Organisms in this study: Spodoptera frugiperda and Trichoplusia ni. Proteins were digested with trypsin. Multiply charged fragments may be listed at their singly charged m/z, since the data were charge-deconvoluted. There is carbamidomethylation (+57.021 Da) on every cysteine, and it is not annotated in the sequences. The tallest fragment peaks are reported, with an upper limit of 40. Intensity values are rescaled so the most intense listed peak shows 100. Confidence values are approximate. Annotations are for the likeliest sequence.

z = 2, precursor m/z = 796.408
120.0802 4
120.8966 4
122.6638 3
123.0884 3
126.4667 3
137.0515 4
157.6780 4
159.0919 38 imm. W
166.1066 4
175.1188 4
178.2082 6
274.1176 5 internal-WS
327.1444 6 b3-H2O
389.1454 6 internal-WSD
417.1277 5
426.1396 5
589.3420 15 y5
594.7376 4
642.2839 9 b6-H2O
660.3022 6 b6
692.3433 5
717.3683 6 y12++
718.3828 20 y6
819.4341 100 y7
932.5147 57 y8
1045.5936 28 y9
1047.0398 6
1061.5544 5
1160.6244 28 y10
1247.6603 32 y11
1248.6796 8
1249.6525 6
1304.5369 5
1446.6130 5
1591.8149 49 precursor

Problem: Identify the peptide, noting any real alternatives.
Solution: GTWSDLITEATNRK - secure, 99%